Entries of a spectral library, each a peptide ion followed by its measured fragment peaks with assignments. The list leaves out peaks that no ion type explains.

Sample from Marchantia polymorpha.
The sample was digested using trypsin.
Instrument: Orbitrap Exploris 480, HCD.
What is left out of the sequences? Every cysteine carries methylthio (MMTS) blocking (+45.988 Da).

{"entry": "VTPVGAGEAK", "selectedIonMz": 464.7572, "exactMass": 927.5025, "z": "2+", "mzs": [129.065,129.102,130.086,147.113,159.076,169.133,171.113,173.128,187.071,197.128,199.107,200.139,201.123,218.150,254.149,258.108,280.165,315.129,325.186,329.181,347.192,364.700,382.209,386.204,404.214,415.224,475.250,511.250,532.271,631.340,710.382,728.392,829.441], "intensities": [17,149,64,109,37,672,26,476,52,210,21,27,283,271,74,53,19,58,50,18,26,556,29,23,95,22,58,128,1000,471,40,611,23], "ann": ["internal GA","y1-H2O","y1-NH3","y1","internal GE-CO","internal PV-CO","internal TP-CO","a2","internal GE","internal PV","internal TP","y2-H2O","b2","y2","internal PVG","internal AGE","b3-H2O","internal GAGE","internal PVGA","y3-H2O","y3","y8²⁺","internal PVGAG","y4-H2O","y4","y9²⁺","y5","internal PVGAGE","y6","y7","y8-H2O","y8","y9"]}
Chance of being right: 99%

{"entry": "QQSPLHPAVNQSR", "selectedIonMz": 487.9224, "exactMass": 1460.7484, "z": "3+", "mzs": [141.102,143.118,157.097,158.092,169.097,171.113,175.119,185.092,216.098,239.113,240.097,251.150,262.150,326.145,327.131,337.175,348.202,386.208,390.209,435.234,445.732,454.737,504.251,536.281,559.805,603.320,673.339,674.356,754.383,771.409,908.470], "intensities": [85,33,270,30,121,30,71,32,31,65,210,46,42,57,32,37,72,204,62,59,71,142,175,209,70,258,62,224,62,1000,61], "ann": ["internal PA-CO","internal AV-CO","internal SP-CO","y1-NH3","internal PA","internal AV","y1","internal SP","internal QS","b2-H2O","b2-NH3","internal LH","y2","b3-H2O","b3-NH3","b6-H2O²⁺","internal PLH","y7²⁺","y3","internal SPLH","y8-H2O²⁺","y8²⁺","y4","b5-H2O","y10²⁺","y5","b6-H2O","y6","y7-NH3","y7","y8"]}
Chance of being right: 99%

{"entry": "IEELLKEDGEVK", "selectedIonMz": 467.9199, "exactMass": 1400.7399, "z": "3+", "mzs": [129.102,130.086,147.112,187.071,215.139,228.170,229.118,231.097,241.081,242.186,243.133,246.181,259.092,286.139,302.098,353.218,354.165,371.228,372.176,402.707,431.140,432.244,459.250,485.260,515.791,547.271,571.308,580.312,635.829,644.834,658.303,676.313,786.400,804.408,917.492,1030.577], "intensities": [1000,327,679,48,858,54,54,164,108,104,523,536,482,131,74,43,143,63,285,147,91,229,157,60,171,183,192,216,302,379,256,521,62,650,378,141], "ann": ["y1-H2O","y1-NH3","y1","internal GE","a2","y2-H2O","internal EV","internal EE-CO","internal EE-H2O","internal LK","b2","y2","internal EE","internal GEV","internal EDG","internal LKE-H2O","b3-H2O","internal LKE","b3","y7²⁺","internal EDGE","y4","y8²⁺","b4","y9²⁺","y5","y10-H2O²⁺","y10²⁺","y11-H2O²⁺","y11²⁺","y6-H2O","y6","y7-H2O","y7","y8","y9"]}
Chance of being right: 99%